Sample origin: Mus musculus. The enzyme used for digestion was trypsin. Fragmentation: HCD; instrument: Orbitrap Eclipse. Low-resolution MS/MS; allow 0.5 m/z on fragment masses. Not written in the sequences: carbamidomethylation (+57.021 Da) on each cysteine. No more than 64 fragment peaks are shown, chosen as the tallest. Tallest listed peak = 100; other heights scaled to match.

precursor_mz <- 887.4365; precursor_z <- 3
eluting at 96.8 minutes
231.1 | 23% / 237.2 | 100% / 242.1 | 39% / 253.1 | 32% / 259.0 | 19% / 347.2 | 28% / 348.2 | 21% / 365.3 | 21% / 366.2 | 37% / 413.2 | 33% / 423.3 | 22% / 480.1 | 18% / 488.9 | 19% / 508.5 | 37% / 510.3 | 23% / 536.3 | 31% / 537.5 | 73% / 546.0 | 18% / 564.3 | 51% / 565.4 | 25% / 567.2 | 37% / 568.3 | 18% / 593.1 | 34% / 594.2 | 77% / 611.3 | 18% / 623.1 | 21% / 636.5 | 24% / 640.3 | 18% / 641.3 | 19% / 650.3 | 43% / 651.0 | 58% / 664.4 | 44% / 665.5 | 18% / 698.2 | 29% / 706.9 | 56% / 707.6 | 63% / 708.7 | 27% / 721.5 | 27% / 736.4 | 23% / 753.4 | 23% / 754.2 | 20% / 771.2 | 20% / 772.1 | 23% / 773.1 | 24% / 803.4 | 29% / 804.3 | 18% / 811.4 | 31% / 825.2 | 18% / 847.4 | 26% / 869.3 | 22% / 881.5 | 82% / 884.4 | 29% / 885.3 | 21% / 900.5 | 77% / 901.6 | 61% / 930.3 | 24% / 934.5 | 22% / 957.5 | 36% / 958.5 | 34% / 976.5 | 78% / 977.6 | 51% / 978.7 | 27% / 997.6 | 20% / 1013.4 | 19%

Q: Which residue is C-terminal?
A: A = alanine.

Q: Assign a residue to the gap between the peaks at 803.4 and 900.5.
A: The residue matching the gap of 97.1 is proline (P), residue mass 97.1.

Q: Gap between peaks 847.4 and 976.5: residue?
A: A difference of 129.1 is observed; it matches glutamate (E), residue mass 129.0.

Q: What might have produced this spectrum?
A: DHLPTPGEEPLILMCGPPPMIQFA, probability 0.99

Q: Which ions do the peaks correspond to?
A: 237.2 = y2, 253.1 = b2, 347.2 = y3-H2O, 365.3 = y3, 366.2 = b3, 488.9 = b9(2+), 537.5 = b10(2+), 564.3 = b5, 565.4 = b5+i, 650.3 = b12(2+), 706.9 = b13(2+), 803.4 = y7, 804.3 = y7+i, 847.4 = b8, 900.5 = y8, 957.5 = y9, 976.5 = b9, 977.6 = b9+i

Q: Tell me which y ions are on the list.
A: y2, y3, y7, y8 and y9.

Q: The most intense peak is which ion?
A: m/z 237.2, ion y2, the last 2 residues (FA), charge 1+.